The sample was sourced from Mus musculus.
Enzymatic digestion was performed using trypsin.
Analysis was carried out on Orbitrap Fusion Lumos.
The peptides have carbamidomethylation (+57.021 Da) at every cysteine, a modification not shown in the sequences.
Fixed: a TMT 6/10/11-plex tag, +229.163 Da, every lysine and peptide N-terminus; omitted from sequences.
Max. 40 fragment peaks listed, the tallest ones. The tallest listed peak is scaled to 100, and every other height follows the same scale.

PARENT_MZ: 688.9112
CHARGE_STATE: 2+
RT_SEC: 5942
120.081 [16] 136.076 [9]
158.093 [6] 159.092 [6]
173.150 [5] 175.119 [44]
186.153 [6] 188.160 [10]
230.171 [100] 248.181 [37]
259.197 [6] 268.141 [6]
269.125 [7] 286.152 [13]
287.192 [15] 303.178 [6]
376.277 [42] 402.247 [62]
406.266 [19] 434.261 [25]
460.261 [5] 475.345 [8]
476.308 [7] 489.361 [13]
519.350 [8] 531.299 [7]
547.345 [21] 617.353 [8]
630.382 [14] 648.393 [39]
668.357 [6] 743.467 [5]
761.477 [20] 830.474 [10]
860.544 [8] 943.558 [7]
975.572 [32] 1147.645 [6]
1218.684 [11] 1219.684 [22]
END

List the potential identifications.
1. GFITIVDVQR: near certain, 99%

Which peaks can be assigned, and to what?
F immonium at 120.081, y1-17 at 158.093, y1 at 175.119, tag ion at 230.171, a1 at 259.197, y2-17 at 286.152, b1 at 287.192, y2 at 303.178, y3 at 402.247, a2 at 406.266, b2 at 434.261, a3 at 519.350, b3 at 547.345, b4-18 at 630.382, b4 at 648.393, b5-18 at 743.467, b5 at 761.477, y7 at 830.474, b6 at 860.544, y8 at 943.558, b7 at 975.572

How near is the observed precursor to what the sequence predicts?
The m/z calculates to 688.9086, so the error is +3.8 ppm.

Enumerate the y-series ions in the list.
y1, y2, y3, y7 and y8.